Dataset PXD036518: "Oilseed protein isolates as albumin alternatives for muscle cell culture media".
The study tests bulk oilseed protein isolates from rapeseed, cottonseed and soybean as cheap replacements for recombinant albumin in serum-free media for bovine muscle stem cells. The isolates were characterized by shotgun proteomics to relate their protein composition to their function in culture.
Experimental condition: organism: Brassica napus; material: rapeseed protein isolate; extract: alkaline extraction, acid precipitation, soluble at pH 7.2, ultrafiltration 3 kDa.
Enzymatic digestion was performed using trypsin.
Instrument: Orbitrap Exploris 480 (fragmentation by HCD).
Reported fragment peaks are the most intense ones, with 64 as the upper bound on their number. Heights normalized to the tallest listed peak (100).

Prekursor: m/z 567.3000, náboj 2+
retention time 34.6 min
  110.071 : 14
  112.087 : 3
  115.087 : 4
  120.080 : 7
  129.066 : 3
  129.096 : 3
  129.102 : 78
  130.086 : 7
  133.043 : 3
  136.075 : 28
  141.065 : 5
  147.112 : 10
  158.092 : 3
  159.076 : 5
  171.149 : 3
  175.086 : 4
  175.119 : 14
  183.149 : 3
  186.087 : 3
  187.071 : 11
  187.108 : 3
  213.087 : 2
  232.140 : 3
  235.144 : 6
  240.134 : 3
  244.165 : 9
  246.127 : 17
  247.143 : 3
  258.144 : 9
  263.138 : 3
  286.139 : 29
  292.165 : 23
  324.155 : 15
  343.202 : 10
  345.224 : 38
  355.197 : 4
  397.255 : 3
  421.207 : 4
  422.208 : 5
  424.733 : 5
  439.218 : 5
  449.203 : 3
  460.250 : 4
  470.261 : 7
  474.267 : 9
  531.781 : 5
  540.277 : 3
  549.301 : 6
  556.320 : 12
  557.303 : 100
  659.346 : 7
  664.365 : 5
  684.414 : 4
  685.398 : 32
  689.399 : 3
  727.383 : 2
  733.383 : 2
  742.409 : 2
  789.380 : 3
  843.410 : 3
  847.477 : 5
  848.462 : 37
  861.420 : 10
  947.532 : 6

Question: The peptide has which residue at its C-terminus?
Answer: Arginine (R).

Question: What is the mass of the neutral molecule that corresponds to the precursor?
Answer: By the relation M = (m/z − 1.00728) × 2, M is 1132.585 Da.

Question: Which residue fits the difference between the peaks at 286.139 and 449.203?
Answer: Peak-to-peak difference 163.064; matches tyrosine (Y), residue mass 163.063.

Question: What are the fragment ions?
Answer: y1 +R 175.12, y2 +G 232.14, y3 +L 345.22, y4 +N(+0.98) 460.25, y5 +P 557.30, y6 +K 685.40, y6++ 343.20, y7 +Y 848.46, y7++ 424.73, y8 +V 947.53, y8++ 474.27, y9++ +D 531.78, b2 +AD 187.07, b3 +V 286.14, b4 +Y 449.20, b7 +KPN(+0.98) 789.38, y1-NH3 158.09, y5-NH3 540.28, a2 159.08, a3 258.14, a4 421.21, internal PN(+0.98) 213.09, internal VY-CO 235.14, internal VY 263.14, internal YK 292.17, imm(R-NH3) 112.09, imm(Y) 136.08

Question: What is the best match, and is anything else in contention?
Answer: ADVYKPN(+0.98)LGR (99%)

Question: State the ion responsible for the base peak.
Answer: That's y5 at m/z 557.303, in other words the last 5 residues (PNLGR), charge 1+.

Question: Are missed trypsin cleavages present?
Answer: None.

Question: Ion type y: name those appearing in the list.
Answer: y1, y2, y3, y4, y5, y6, y7, y8 and y9.